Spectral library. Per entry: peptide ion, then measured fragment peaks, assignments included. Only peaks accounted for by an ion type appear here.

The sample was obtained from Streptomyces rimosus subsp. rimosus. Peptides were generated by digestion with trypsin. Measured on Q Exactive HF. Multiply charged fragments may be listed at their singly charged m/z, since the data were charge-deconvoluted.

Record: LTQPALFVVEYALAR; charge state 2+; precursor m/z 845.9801
	120.081,67 <imm(F)>
	136.076,34 <imm(Y)>
	141.102,38 <internal PA-CO>
	169.098,109 <internal PA>
	175.119,93 <y1>
	187.144,34 <a2>
	197.129,148 <b2-H2O>
	212.104,27 <internal TQ-H2O>
	215.139,35 <b2>
	226.119,18 <internal QP>
	230.114,31 <internal TQ>
	246.157,22 <y2>
	282.182,107 <internal PAL>
	297.157,18 <internal QPA>
	325.188,120 <b3-H2O>
	343.198,25 <b3>
	429.251,52 <internal PALF>
	430.281,28 <y4>
	528.321,31 <internal PALFV>
	593.343,92 <y5>
	722.389,116 <y6>
	821.453,260 <y7>
	920.522,264 <y8>
	1067.591,415 <y9>
	1180.676,169 <y10>
	1251.713,110 <y11>
	1348.766,999 <y12>
	1458.818,218 <y13-H2O>
	1459.802,29 <y13-NH3>
	1476.827,30 <y13>
Posterior probability: 0.99

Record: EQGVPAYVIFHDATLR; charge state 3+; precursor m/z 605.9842
	136.076,388 <imm(Y)>
	141.103,199 <internal PA-CO>
	158.092,65 <y1-NH3>
	169.098,544 <internal PA>
	169.133,68 <internal VP-CO>
	175.120,320 <y1>
	185.165,93 <internal VI-CO>
	197.129,107 <internal VP>
	213.161,58 <internal VI>
	215.139,74 <internal TL>
	235.145,59 <internal YV-CO>
	240.099,408 <b2-H2O>
	258.110,66 <b2>
	263.140,89 <internal YV>
	288.204,66 <y2>
	297.121,557 <b3-H2O>
	315.131,139 <b3>
	332.161,628 <internal PAY>
	334.178,58 <internal AYV>
	356.691,80 <y6²⁺>
	431.230,349 <internal VPAY>
	460.291,234 <y4>
	544.320,99 <internal PAYVI>
	575.318,204 <y5>
	712.377,477 <y6>
	859.446,977 <y7>
	972.530,999 <y8>
	1071.598,410 <y9>
	1234.665,344 <y10>
	1305.710,219 <y11>
	1402.755,598 <y12>
Posterior probability: 0.99